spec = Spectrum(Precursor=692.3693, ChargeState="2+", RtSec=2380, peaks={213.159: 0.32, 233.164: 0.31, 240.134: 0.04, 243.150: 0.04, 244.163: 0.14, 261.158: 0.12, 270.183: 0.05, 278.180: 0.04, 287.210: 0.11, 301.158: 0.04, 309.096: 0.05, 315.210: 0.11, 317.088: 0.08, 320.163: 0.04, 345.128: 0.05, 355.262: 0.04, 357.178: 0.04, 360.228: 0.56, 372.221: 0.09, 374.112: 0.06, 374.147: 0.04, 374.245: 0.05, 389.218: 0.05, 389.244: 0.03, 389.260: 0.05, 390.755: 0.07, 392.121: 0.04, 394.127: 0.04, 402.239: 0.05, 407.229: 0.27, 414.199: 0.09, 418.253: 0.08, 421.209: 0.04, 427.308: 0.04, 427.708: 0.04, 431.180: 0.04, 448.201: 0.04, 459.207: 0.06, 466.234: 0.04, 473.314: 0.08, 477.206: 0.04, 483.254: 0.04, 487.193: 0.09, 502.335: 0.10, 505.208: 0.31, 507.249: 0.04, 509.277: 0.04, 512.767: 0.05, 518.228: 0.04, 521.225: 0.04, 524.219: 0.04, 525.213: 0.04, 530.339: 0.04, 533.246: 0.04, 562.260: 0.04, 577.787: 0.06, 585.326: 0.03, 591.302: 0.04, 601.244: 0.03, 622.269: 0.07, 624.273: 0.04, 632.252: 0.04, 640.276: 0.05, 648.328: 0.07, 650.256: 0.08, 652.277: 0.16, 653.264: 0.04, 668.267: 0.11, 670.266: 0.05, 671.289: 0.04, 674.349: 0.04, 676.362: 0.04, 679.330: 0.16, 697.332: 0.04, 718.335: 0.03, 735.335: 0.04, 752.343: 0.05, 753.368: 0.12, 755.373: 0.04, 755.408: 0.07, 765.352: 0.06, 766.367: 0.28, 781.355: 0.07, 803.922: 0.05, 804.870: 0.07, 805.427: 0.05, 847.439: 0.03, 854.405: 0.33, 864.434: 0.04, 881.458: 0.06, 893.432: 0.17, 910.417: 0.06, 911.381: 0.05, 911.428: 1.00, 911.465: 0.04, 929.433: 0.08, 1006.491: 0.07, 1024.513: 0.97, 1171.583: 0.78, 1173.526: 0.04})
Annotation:
y2+ 244.163
y3+ 407.229
y7+ 854.405
y7++ 427.708
y8+ 911.428
y9+ 1024.513
y9++ 512.767
y10+ 1171.583
b2+ 213.159
b3+ 360.228
b4+ 473.314
b5+ 530.339
b8+ 864.434
y3-H2O+ 389.218
y8-H2O+ 893.432
y9-H2O+ 1006.491
y10-NH3++ 577.787
a5+ 502.335
internal LF-CO 233.164
internal LF 261.158
internal LFL 374.245
internal GSSC[Carbamidomethyl] 392.121
internal SC[Carbamidomethyl]IY 524.219
Leading candidate: VLFLGSSC[Carbamidomethyl]IYPK
Estimated confidence: very strong, 99%
Mods: carbamidomethylation on C8; Precursor mass error: -2.0 ppm; Cleavages seen: 7 of 11; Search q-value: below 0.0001; Protein's organism: Caulobacter vibrioides; Neutral mass: 1382.724 Da; Order not shown by the fragments: V1-L2, S6-C8, P11-K12

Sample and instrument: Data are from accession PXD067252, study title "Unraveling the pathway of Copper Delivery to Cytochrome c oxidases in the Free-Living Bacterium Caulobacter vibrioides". Sample: Caulobacter vibrioides NA1000. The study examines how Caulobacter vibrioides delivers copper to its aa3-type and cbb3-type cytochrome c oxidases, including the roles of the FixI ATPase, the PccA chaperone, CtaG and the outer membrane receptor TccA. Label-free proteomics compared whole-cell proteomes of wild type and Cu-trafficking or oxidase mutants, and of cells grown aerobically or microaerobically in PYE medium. Recorded for this sample: strain: NA1000; material: whole cells. Digestion: trypsin. Acquisition instrument: timsTOF Pro.